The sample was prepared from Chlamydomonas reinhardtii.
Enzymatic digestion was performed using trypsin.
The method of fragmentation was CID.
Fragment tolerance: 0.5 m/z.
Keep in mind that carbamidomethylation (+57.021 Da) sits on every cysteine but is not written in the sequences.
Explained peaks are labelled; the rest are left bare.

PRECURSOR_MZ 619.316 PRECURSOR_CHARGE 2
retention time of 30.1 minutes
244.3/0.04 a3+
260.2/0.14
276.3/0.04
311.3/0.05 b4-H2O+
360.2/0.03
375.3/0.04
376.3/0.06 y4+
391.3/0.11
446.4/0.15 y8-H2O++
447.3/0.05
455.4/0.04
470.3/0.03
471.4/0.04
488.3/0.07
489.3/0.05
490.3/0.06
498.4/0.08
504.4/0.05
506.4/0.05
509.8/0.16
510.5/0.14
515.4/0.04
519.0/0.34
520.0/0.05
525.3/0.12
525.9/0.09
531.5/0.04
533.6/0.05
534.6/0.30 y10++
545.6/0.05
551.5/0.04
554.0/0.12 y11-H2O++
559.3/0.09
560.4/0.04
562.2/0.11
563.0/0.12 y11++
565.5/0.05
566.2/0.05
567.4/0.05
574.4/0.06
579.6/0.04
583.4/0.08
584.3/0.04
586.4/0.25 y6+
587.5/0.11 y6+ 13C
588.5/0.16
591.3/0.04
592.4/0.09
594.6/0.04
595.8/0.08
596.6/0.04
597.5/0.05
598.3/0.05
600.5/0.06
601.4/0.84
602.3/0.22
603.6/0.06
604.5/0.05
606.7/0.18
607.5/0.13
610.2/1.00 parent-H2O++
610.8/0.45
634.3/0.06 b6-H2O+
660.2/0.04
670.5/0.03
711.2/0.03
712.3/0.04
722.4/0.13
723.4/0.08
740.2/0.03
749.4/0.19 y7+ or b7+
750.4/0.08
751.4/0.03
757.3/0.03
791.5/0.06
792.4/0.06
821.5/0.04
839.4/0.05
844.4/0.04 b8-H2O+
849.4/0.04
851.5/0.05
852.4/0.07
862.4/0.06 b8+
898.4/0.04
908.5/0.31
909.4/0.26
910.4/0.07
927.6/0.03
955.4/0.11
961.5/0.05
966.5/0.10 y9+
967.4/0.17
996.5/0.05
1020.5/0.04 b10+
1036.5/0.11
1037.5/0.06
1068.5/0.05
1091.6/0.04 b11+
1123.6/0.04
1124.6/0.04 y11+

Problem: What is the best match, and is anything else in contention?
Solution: LGTGCYPISAAK (confident)

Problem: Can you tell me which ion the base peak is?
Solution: For m/z 610.2, the assignment is parent-H2O++: the whole peptide after loss of water.

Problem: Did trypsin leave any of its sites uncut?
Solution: It has none.

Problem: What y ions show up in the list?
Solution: y4, y6, y9, y10 and y11.